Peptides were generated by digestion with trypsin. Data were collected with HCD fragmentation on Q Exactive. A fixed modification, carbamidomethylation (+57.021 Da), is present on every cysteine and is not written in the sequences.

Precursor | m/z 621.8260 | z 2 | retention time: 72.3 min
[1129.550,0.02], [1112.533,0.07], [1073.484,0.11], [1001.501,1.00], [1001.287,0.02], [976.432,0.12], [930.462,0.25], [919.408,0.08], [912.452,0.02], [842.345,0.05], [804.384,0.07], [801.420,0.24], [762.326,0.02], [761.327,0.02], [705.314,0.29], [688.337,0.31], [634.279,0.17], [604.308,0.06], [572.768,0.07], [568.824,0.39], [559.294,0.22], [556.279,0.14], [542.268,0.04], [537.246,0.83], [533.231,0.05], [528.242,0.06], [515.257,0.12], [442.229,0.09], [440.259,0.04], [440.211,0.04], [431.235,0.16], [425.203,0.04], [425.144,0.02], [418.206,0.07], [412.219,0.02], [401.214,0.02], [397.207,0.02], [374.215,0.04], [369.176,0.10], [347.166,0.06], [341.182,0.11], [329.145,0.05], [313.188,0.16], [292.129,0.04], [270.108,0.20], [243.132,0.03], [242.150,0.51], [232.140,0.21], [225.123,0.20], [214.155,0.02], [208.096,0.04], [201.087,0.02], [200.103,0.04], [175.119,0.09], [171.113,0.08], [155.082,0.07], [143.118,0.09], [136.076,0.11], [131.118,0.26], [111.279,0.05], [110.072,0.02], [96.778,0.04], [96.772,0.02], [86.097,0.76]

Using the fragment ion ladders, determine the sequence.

The neutral mass is 1241.637 Da for the 2+ precursor at m/z 621.8260.

The y series is read from the C-terminus and starts from water plus a proton (19.018):
y1 175.119: +156.101 = R
y ion 374.215: +199.096 = a gap that may be A + Q (this step gives no order)
y ion 431.235: +57.020 = G
y ion 559.294: +128.059 = Q
y ion 688.337: +129.043 = E
y ion 801.420: +113.083 = L/I
y ion 930.462: +129.042 = E
y ion 1001.501: +71.039 = A
y ion 1129.550: +128.049 = Q
Delta mass, final y ion to intact peptide (MH+): 113.09 = L/I

b fragments, read from the N-terminus, starting with one proton (1.007):
b2 242.150: +241.143 = a gap that may be L/I + Q (this step gives no order)
b3 313.188: +71.038 = A
b4 442.229: +129.041 = E

Result: LQAELEQG{199.096}R, incomplete where a mass is shown. Any L could be I.

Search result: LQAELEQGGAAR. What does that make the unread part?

GAA accounts for the 199.096 gap (calc. 199.096).
Peptide mass: 1241.636 Da (calculated).

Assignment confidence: confident
Peak assignments: 86.097 (Imm-L/I), 175.119 (y_1), 200.103 (int. QA), 201.087 (int. AE), 214.155 (a_2), 225.123 (b_2-NH3), 242.150 (b_2), 243.132 (int. EL), 313.188 (b_3), 329.145 (int. QAE), 374.215 (y_4), 401.214 (y_8++), 425.203 (b_4-NH3), 431.235 (y_5), 442.229 (b_4), 542.268 (y_6-NH3), 556.279 (y_11-H2O++), 559.294 (y_6), 688.337 (y_7), 801.420 (y_8), 912.452 (y_9-H2O), 930.462 (y_9), 1001.501 (y_10), 1112.533 (y_11-NH3), 1129.550 (y_11)
Probably mixed in: VAPGDVATDADGR (2+, m/z 622.30): 171.113 (b_2), 232.140 (y_2), 347.166 (y_3), 418.206 (y_4), 440.211 (b_5), 533.231 (y_5), 634.279 (y_6), 705.314 (y_7), 804.384 (y_8), 919.408 (y_9), 976.432 (y_10), 1073.484 (y_11)